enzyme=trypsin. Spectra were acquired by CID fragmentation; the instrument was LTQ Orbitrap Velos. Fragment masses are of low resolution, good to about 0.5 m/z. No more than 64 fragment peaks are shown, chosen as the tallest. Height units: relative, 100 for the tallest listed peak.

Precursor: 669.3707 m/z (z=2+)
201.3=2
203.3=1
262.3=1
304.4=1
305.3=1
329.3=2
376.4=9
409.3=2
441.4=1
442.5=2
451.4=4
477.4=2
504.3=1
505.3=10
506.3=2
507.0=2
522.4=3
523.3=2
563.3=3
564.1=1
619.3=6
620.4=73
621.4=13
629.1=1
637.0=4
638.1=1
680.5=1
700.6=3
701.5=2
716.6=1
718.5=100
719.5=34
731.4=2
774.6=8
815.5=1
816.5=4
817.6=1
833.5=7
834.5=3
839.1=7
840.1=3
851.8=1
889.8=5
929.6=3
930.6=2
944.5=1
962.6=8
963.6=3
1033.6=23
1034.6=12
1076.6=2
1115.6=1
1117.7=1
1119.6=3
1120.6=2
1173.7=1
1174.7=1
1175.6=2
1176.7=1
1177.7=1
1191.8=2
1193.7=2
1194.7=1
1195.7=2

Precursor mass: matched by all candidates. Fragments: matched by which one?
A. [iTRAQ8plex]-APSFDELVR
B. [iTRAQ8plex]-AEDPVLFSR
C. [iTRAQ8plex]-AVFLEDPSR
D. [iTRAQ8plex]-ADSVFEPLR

(B)
Matched b and y ions stand at 2 for A, 12 for B, 5 for C and 2 for D.

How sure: 99%
Fragment ions:
376.4 → b1
505.3 → b2
506.3 → b2 iso1
522.4 → y4
620.4 → b3
700.6 → y6-H2O
718.5 → y6
719.5 → y6 iso1
833.5 → y7
834.5 → y7 iso1
929.6 → b6
930.6 → b6 iso1
962.6 → y8
963.6 → y8 iso1
1076.6 → b7